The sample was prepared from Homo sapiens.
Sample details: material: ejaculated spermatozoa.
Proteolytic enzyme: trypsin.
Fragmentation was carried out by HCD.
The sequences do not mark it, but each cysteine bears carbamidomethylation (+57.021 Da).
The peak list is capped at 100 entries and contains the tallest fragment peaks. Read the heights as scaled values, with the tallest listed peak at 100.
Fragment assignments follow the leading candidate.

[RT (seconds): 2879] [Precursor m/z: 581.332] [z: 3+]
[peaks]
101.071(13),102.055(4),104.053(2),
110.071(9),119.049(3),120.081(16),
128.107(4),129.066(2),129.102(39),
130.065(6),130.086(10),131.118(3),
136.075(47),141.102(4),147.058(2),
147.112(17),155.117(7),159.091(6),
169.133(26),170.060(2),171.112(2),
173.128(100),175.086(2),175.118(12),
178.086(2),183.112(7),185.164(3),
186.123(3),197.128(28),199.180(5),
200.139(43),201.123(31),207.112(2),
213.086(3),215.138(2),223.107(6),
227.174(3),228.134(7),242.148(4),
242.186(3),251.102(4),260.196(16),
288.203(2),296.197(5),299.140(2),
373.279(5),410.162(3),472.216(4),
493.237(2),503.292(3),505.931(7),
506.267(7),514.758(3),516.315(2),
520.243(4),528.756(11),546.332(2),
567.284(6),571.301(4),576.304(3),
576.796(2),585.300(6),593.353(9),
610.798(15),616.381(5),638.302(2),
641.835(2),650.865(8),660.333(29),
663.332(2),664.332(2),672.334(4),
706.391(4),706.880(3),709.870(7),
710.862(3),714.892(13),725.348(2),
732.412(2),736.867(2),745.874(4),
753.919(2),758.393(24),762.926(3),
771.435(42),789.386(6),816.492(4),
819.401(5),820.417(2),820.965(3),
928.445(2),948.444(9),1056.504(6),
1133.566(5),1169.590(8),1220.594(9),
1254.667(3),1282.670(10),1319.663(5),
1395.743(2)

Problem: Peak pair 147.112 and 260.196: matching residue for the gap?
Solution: The spacing of 113.084 matches leucine or isoleucine (L/I), whose residue mass is 113.084.

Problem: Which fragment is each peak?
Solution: 147.112 -> y1 | 260.196 -> y2 | 373.279 -> y3 | 593.353 -> y10++ | 650.865 -> y11++ | 714.892 -> y12++ | 771.435 -> y13++ | 820.965 -> y14++ | 201.123 -> b2 | 129.102 -> y1-H2O | 130.086 -> y1-NH3 | 242.186 -> y2-H2O | 762.926 -> y13-NH3++ | 183.112 -> b2-H2O | 296.197 -> b3-H2O | 173.128 -> a2 | 101.071 -> immonium Q | 102.055 -> immonium E

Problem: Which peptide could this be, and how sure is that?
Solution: {"TVLQDERQSQALILK": "99%"}
Probably co-isolated: NIPVVSGKECEEIIR, 3+, precursor 581.64. Ions: 175.118 -> y1 | 228.134 -> b2 | 288.203 -> y2 | 819.401 -> y6 | 948.444 -> y7 | 1133.566 -> y9 | 1220.594 -> y10 | 1319.663 -> y11